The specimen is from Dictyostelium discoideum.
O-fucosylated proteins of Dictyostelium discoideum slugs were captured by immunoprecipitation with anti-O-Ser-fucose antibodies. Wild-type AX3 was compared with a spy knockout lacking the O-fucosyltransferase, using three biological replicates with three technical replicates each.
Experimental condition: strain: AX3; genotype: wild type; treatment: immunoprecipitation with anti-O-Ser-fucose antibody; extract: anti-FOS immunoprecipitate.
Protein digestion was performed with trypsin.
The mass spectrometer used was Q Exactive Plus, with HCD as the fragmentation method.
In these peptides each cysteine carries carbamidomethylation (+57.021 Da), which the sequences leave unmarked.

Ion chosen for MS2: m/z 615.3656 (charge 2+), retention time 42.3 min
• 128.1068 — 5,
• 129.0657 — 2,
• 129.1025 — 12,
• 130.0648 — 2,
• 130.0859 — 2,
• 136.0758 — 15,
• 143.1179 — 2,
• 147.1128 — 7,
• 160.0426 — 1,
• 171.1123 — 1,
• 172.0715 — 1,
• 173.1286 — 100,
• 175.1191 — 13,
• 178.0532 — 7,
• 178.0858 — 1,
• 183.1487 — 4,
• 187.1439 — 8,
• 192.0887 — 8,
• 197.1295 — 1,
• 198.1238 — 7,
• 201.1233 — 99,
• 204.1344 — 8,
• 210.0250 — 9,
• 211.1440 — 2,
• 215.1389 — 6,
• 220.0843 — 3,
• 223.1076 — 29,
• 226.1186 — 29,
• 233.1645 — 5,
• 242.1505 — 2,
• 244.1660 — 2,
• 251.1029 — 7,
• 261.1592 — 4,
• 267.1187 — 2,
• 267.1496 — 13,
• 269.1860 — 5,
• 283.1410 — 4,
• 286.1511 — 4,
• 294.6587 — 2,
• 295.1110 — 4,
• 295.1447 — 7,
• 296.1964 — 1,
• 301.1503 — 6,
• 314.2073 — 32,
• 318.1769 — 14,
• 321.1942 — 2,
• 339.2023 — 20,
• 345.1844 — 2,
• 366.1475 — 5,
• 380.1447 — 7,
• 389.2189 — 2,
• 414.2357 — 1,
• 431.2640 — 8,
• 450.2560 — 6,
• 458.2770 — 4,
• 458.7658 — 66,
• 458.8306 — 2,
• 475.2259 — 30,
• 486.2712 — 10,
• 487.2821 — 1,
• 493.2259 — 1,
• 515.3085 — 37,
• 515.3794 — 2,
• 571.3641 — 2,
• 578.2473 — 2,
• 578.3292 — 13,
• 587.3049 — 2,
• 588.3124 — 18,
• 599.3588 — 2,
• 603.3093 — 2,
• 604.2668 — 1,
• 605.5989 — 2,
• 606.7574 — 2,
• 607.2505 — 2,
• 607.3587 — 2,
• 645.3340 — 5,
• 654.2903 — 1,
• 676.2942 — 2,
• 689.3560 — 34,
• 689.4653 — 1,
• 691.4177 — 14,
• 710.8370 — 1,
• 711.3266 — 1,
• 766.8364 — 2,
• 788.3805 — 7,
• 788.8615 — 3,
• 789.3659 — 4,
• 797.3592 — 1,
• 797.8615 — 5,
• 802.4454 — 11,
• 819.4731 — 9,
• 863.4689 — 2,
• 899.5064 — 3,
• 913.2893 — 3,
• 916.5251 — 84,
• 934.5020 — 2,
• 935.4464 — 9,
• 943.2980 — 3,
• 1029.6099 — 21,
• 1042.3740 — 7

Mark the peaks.
y1 = 147.1128; y2 = 204.1344; y3 = 318.1769; y4 = 431.2640; y5 = 578.3292; y6 = 691.4177; y7 = 819.4731; y8 = 916.5251; y8^2+ = 458.7658; y9 = 1029.6099; y9^2+ = 515.3085; b2 = 201.1233; b3 = 314.2073; y1-18 = 129.1025; y1-17 = 130.0859; y3-17 = 301.1503; y4-17 = 414.2357; y7-17 = 802.4454; y8-17 = 899.5064; y8-17^2+ = 450.2560; b3-18 = 296.1964; a2 = 173.1286; int(NG) = 172.0715; int(LP-28) = 183.1487; int(PQ-28) = 198.1238; int(LP) = 211.1440; int(PQ) = 226.1186; int(LF-28) = 233.1645; int(QL) = 242.1505; int(LF) = 261.1592; int(LPQ) = 339.2023; int(QLF) = 389.2189; int(PQLF) = 486.2712; int(PQLFI) = 599.3588

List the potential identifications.
TVLPQLFINGK
Match confidence: firm, 99%
Alternatives: none